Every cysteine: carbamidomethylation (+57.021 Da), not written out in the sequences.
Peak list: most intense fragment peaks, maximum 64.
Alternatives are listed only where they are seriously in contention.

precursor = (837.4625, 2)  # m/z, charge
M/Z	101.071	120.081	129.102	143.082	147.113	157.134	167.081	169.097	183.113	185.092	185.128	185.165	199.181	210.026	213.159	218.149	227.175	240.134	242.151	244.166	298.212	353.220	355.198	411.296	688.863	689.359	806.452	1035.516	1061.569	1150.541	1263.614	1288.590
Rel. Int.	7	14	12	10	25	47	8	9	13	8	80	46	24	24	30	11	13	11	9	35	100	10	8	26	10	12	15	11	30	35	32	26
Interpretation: AILILDNDGDRLFAK (confidence 99%)
Modifications: none
Elemental formula: C75H124N20O23
Monoisotopic mass: 1672.9148 Da
Precursor mass error: -2.6 ppm
Explained intensity: 58%
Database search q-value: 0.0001
Source protein: Coatomer subunit zeta-1 (COPZ1, P61923)
Measured neutral mass: 1672.910 Da
Peak identities: 147.113 -> y1, 218.149 -> y2, 806.452 -> y7, 1035.516 -> y9, 1150.541 -> y10, 688.863 -> y12^2, 185.128 -> b2, 298.212 -> b3, 411.296 -> b4, 129.102 -> y1-H2O, 157.134 -> a2, 199.181 -> int(IL-CO), 227.175 -> int(IL), 120.081 -> F immonium, 689.359 -> y12^2 13C

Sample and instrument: Species of origin: Homo sapiens. Sample details: strain: U2OS; material: cells. Digestion was done with trypsin. Recorded on Q Exactive.